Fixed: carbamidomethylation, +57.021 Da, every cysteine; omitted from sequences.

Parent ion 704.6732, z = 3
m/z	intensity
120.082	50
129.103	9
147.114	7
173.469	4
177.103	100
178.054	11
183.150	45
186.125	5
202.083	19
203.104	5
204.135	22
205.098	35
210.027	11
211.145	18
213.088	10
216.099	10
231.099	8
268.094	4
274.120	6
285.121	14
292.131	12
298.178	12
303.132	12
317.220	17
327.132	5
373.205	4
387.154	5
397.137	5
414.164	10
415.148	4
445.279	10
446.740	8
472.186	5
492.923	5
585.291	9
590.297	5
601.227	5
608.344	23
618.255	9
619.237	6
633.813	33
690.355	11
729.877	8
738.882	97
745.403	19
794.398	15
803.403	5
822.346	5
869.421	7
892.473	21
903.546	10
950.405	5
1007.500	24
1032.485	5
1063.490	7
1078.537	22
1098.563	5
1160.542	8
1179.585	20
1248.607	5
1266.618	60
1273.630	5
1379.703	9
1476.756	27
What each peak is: 147.11 -> y1, 204.14 -> y2, 317.22 -> y3, 445.28 -> y4, 608.34 -> y5, 745.40 -> y6, 373.21 -> y6(2+), 892.47 -> y7, 446.74 -> y7(2+), 1007.50 -> y8, 1078.54 -> y9, 1179.59 -> y10, 590.30 -> y10(2+), 1266.62 -> y11, 633.81 -> y11(2+), 1379.70 -> y12, 690.36 -> y12(2+), 1476.76 -> y13, 738.88 -> y13(2+), 803.40 -> y14(2+), 205.10 -> b2, 292.13 -> b3, 129.10 -> y1-H2O, 186.13 -> y2-H2O, 1248.61 -> y11-H2O, 729.88 -> y13-H2O(2+), 794.40 -> y14-H2O(2+), 274.12 -> b3-H2O, 618.26 -> b6-H2O, 619.24 -> b6-NH3, 177.10 -> a2, 183.15 -> internal-PI-CO, 202.08 -> internal-SN, 203.10 -> internal-TE-CO, 211.15 -> internal-PI, 213.09 -> internal-TE-H2O, 216.10 -> internal-NT, 231.10 -> internal-TE, 285.12 -> internal-SNT-H2O, 298.18 -> internal-PIS, 303.13 -> internal-SNT, 585.29 -> internal-PISTAD, 120.08 -> F immonium
Hits:
1. GFSNTEPISTADFHYQLGK, probability 99%
Chemical formula: C95H138N24O31; Mass error: +0.8 ppm; Intensity explained: 87%; Bonds covered: 16 of 18; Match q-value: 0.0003; Species: Kuenenia stuttgartiensis; Measured neutral mass: 2110.998 Da

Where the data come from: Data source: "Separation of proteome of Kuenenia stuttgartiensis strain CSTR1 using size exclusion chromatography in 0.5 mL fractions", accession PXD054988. The material is from Candidatus Kuenenia stuttgartensis. Protein cleavage by trypsin. The spectra come from Orbitrap Fusion, and fragmentation was by HCD.